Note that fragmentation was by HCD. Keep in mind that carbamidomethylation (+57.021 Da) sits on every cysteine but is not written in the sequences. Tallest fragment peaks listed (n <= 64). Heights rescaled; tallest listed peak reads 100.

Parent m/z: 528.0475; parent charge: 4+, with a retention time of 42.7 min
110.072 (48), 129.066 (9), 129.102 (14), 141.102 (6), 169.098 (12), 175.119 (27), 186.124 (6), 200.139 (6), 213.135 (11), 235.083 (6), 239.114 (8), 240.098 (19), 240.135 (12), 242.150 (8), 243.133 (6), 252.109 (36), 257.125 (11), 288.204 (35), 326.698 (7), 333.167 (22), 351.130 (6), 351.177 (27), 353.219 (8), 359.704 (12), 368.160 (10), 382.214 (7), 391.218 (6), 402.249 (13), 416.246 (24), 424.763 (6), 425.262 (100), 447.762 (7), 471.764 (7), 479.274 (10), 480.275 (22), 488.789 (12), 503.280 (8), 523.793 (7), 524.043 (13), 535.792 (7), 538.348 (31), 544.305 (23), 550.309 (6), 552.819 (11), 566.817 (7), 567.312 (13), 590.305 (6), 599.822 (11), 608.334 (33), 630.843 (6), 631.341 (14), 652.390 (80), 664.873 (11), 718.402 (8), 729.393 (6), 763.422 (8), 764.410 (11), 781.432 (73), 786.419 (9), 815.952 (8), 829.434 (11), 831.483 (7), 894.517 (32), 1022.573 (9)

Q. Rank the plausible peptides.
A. HNVKPAALQQQLENIHLR
Estimated confidence: 0.99

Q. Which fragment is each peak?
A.
| m/z | ion |
|---|---|
| 175.119 | y1 |
| 288.204 | y2 |
| 425.262 | y3 |
| 213.135 | y3++ |
| 538.348 | y4 |
| 652.390 | y5 |
| 326.698 | y5++ |
| 781.432 | y6 |
| 391.218 | y6++ |
| 894.517 | y7 |
| 447.762 | y7++ |
| 1022.573 | y8 |
| 815.952 | y14++ |
| 252.109 | b2 |
| 351.177 | b3 |
| 479.274 | b4 |
| 718.402 | b7 |
| 359.704 | b7++ |
| 831.483 | b8 |
| 416.246 | b8++ |
| 480.275 | b9++ |
| 544.305 | b10++ |
| 608.334 | b11++ |
| 664.873 | b12++ |
| 729.393 | b13++ |
| 786.419 | b14++ |
| 763.422 | y6-H2O |
| 764.410 | y6-NH3 |
| 382.214 | y6-H2O++ |
| 503.280 | y8-NH3++ |
| 566.817 | y9-H2O++ |
| 567.312 | y9-NH3++ |
| 630.843 | y10-H2O++ |
| 631.341 | y10-NH3++ |
| 235.083 | b2-NH3 |
| 333.167 | b3-H2O |
| 471.764 | b9-NH3++ |
| 535.792 | b10-NH3++ |
| 599.822 | b11-NH3++ |
| 523.793 | parent-NH3++++ |
| 141.102 | internal PA-CO |
| 169.098 | internal PA |
| 240.135 | internal PAA |
| 242.150 | internal LQ |
| 243.133 | internal LE |
| 257.125 | internal QQ |
| 353.219 | internal PAAL |
| 110.072 | imm(H) |
| 524.043 | parent-NH3++++ M+1 |

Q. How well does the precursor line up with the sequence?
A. Compared with the calculated m/z (528.0474), the error amounts to +0.3 ppm.

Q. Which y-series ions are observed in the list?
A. y1, y2, y3, y4, y5, y6, y7, y8 and y14.

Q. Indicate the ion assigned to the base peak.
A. m/z 425.262 is identified as y3, representing the last 3 residues (HLR), charge 1+.

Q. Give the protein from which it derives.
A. COMM domain-containing protein 10 (COMMD10, Q9Y6G5), residues 85 to 102.